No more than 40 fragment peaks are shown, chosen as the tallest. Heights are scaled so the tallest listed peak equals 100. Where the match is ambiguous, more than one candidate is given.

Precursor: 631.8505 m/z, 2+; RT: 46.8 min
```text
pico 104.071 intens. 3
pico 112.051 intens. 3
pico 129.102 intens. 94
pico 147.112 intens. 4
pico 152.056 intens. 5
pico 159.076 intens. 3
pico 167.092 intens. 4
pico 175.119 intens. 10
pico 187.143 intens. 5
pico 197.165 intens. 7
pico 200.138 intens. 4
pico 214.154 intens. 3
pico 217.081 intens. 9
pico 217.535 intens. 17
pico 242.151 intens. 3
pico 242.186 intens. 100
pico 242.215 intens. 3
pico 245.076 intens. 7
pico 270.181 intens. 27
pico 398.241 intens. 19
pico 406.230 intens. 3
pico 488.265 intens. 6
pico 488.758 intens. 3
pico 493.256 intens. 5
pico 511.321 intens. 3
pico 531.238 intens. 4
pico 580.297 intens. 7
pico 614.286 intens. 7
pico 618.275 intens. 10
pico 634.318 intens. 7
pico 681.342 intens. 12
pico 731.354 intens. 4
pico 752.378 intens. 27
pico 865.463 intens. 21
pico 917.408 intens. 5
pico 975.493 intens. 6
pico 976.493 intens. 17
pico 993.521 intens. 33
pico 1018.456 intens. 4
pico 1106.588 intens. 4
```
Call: [Carbamidomethyl]-VIQIATSSSTAK
Certainty: medium
Measured neutral mass: 1261.686 Da
Matched peaks:
```text
pico 104.071 intens. 3 <n/a>
pico 112.051 intens. 3 <n/a>
pico 129.102 intens. 94 <a1+>
pico 147.112 intens. 4 <y1+>
pico 152.056 intens. 5 <n/a>
pico 159.076 intens. 3 <n/a>
pico 167.092 intens. 4 <n/a>
pico 175.119 intens. 10 <n/a>
pico 187.143 intens. 5 <n/a>
pico 197.165 intens. 7 <n/a>
pico 200.138 intens. 4 <y2-H2O+>
pico 214.154 intens. 3 <internal-IQ-CO>
pico 217.081 intens. 9 <n/a>
pico 217.535 intens. 17 <n/a>
pico 242.151 intens. 3 <internal-IQ>
pico 242.186 intens. 100 <a2+>
pico 242.215 intens. 3 <n/a>
pico 245.076 intens. 7 <n/a>
pico 270.181 intens. 27 <b2+>
pico 398.241 intens. 19 <b3+>
pico 406.230 intens. 3 <y4+>
pico 488.265 intens. 6 <y10-H2O++>
pico 488.758 intens. 3 <n/a>
pico 493.256 intens. 5 <y5+>
pico 511.321 intens. 3 <b4+>
pico 531.238 intens. 4 <n/a>
pico 580.297 intens. 7 <y6+>
pico 614.286 intens. 7 <n/a>
pico 618.275 intens. 10 <n/a>
pico 634.318 intens. 7 <n/a>
pico 681.342 intens. 12 <y7+>
pico 731.354 intens. 4 <n/a>
pico 752.378 intens. 27 <y8+>
pico 865.463 intens. 21 <y9+>
pico 917.408 intens. 5 <n/a>
pico 975.493 intens. 6 <n/a>
pico 976.493 intens. 17 <y10-NH3+>
pico 993.521 intens. 33 <y10+>
pico 1018.456 intens. 4 <n/a>
pico 1106.588 intens. 4 <n/a>
```

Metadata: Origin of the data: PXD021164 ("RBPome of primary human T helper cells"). Sample species: Homo sapiens. Recorded for this sample: material: CD4+ T helper cells (TH0 culture); treatment: UV crosslinking; extract: oligo-dT RNA interactome capture eluate, RNase treated. Digestion enzyme: trypsin. Spectra were acquired by HCD fragmentation; the instrument was Q Exactive HF.